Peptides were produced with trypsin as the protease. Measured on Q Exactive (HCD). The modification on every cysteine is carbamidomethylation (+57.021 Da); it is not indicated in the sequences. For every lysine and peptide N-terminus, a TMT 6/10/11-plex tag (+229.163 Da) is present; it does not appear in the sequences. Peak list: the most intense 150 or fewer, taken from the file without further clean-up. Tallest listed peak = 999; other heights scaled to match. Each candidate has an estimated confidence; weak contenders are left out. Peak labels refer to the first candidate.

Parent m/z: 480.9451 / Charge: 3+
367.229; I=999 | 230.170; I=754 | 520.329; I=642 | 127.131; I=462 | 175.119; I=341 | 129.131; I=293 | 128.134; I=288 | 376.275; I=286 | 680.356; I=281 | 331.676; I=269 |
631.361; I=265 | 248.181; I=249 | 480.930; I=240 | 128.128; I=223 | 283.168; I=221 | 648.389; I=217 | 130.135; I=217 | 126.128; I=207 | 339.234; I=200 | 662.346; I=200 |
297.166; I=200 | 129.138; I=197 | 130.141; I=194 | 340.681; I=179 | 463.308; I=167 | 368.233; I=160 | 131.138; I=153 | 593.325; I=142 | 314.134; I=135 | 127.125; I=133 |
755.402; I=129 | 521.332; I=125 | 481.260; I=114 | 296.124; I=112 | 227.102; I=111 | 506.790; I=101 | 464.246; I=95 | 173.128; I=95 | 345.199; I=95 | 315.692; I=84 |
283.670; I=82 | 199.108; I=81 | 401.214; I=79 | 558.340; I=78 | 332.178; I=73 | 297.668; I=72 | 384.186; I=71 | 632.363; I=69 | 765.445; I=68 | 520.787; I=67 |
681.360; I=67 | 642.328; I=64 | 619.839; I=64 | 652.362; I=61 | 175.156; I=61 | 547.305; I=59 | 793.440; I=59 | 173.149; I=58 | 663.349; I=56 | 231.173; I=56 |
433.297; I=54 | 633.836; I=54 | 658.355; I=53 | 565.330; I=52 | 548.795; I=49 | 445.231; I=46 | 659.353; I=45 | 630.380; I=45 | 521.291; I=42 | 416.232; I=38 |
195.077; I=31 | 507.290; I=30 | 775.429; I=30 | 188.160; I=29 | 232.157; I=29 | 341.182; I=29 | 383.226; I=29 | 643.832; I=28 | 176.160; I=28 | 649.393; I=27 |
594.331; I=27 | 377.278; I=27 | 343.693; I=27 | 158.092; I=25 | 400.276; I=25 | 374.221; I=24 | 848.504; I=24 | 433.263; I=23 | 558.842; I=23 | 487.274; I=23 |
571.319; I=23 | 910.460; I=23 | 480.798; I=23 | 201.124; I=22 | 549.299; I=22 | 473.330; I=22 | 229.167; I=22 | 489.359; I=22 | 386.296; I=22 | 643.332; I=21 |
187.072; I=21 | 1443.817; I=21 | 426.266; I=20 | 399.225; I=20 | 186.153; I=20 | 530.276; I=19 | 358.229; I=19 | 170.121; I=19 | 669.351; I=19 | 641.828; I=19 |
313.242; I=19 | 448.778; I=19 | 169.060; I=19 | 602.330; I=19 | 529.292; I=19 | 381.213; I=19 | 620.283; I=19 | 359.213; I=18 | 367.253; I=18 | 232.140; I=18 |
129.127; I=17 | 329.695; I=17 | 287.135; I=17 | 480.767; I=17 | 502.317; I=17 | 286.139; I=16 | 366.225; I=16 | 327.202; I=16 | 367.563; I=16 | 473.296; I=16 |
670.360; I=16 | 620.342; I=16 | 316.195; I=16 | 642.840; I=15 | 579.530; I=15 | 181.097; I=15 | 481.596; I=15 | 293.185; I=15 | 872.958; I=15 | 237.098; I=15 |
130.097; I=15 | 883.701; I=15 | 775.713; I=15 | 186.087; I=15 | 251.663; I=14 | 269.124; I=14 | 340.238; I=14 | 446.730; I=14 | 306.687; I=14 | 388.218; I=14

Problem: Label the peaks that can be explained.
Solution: [(367.23, "b1"), (230.17, "tag ion"), (520.33, "y3"), (127.13, "tag reporter"), (129.13, "tag reporter"), (128.13, "tag reporter"), (376.28, "y1"), (680.36, "b4"), (331.68, "b4-H2O(2+)"), (631.36, "y4-NH3"), (128.13, "tag reporter"), (648.39, "y4"), (130.14, "tag reporter"), (126.13, "tag reporter"), (339.23, "a1"), (662.35, "b4-H2O"), (297.17, "b3(2+)"), (129.14, "tag reporter"), (130.14, "tag reporter"), (340.68, "b4(2+)"), (463.31, "y2"), (368.23, "b1 iso1"), (131.14, "tag reporter"), (593.33, "b3"), (314.13, "int PES"), (127.13, "tag reporter"), (521.33, "y3 iso1"), (296.12, "int PES-H2O"), (227.10, "int PE"), (173.13, "int SI-CO"), (315.69, "y4-H2O(2+)"), (199.11, "int PE-CO"), (332.18, "b4-H2O(2+) iso1"), (297.67, "b3(2+) iso1"), (632.36, "y4-NH3 iso1"), (765.45, "a5"), (681.36, "b4 iso1"), (652.36, "a4"), (793.44, "b5"), (663.35, "b4-H2O iso1"), (231.17, "tag ion iso1"), (565.33, "a3"), (630.38, "y4-H2O"), (775.43, "b5-H2O"), (232.16, "y2(2+)"), (341.18, "b4(2+) iso1"), (649.39, "y4 iso1"), (594.33, "b3 iso1"), (377.28, "y1 iso1"), (158.09, "int QG-CO"), (848.50, "y6"), (201.12, "int SI"), (529.29, "y8-NH3(2+)"), (129.13, "tag reporter"), (502.32, "y3-H2O"), (316.20, "y4-H2O(2+) iso1"), (186.09, "int QG"), (251.66, "y3-H2O(2+)"), (340.24, "a1 iso1"), (388.22, "b5-H2O(2+)")]

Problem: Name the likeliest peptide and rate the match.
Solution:
* HPESIQGSK [confident, 99%]

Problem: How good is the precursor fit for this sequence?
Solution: That is an error of -0.2 ppm, since the calculated m/z is 480.9452.